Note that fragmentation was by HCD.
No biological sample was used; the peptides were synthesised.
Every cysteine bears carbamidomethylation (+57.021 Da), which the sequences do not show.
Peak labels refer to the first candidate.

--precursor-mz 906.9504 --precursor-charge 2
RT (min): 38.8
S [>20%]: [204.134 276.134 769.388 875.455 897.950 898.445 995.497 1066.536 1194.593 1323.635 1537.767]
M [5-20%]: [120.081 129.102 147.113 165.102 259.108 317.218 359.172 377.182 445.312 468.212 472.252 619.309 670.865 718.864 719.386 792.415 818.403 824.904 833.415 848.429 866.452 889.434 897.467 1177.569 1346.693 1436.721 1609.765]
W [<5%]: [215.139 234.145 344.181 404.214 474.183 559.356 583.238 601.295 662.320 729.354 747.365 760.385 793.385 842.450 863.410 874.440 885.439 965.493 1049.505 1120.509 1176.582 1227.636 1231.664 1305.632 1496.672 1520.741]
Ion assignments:
276.13	b2+
898.45	precursor-NH3++
769.39	y13++
1323.64	y11+
995.50	y8+
1066.54	y9+
1194.59	y10+
1537.77	y13+
204.13	y2+
897.95	precursor-H2O++
377.18	b3+
848.43	y7+
120.08	imm(F)
317.22	y3+
719.39	y6+
1436.72	y12+
359.17	b3-H2O+
129.10	y1-H2O+
1177.57	y10-NH3+
1609.77	b13+
472.25	b4-H2O+
619.31	b5+
818.40	b7+
718.86	y12++
147.11	y1+
259.11	b2-NH3+
833.42	y14++
445.31	y4+
747.37	b6+
760.39	y13-H2O++
1305.63	y11-H2O+
601.30	b5-H2O+
1176.58	y10-H2O+
1049.51	y9-NH3+
344.18	internal-TLE
559.36	y5+
215.14	internal-TL
662.32	y11++
1520.74	y13-NH3+
729.35	b6-H2O+
1496.67	b12+
Best match: FQTLEQAFECNKIGK, 99%
PTMs: only the fixed ones
Calculated mass: 1811.8876 Da
Mass error: -0.8 ppm
Explained intensity: 68%
Cleavages seen: 14 of 14
Observed mass: 1811.886 Da
Order not shown by the fragments: none